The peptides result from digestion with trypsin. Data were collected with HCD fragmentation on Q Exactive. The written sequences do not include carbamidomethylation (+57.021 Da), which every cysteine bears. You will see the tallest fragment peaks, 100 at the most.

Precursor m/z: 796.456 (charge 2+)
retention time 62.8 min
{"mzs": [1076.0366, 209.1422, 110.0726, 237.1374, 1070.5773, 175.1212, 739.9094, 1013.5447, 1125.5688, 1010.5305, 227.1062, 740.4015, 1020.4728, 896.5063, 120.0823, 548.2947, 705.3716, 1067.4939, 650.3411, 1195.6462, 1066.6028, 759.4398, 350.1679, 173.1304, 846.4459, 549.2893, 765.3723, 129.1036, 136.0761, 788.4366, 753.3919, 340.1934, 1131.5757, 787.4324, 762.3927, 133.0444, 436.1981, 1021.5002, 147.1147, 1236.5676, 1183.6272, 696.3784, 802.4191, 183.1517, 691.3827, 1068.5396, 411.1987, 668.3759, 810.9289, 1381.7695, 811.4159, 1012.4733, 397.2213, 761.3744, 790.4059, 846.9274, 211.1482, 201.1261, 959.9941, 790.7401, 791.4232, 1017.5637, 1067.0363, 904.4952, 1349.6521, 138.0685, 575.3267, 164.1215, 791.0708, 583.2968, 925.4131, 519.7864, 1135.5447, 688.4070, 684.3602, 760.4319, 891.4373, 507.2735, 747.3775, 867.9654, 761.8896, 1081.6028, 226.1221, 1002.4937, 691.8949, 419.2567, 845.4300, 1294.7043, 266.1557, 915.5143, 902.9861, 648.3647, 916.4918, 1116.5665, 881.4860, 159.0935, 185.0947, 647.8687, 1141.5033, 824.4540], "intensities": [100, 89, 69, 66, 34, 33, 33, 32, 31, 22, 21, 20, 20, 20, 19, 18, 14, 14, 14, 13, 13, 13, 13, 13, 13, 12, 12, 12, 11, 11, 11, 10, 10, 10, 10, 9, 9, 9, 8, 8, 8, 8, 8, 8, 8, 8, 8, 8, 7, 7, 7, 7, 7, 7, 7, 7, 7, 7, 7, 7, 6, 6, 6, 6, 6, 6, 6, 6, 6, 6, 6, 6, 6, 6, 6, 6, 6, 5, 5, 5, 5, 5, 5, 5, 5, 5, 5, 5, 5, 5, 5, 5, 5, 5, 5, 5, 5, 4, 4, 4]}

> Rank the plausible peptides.
LPSVEGLHAIVVSDR
How sure: 99%

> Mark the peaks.
110.0726: H immonium
175.1212: y1+
183.1517: a2+
211.1482: b2+
575.3267: y5+
647.8687: y12++
648.3647: y12++ M+1
688.4070: y6+
691.3827: y13++
739.9094: y14++
759.4398: y7+
787.4324: precursor-H2O++
896.5063: y8+
904.4952: b9+
1017.5637: b10+
1066.6028: y10+
1195.6462: y11+
1294.7043: y12+
1381.7695: y13+

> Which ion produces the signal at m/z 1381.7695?
The identity of the m/z 1381.7695 peak is y13+: the last 13 residues (SVEGLHAIVVSDR), charge 1+.

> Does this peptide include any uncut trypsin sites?
Missed cleavages: none.

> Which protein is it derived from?
Ragulator complex protein LAMTOR3 (LAMTOR3, Q9UHA4), residues 13 to 27.

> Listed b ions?
b2, b9 and b10.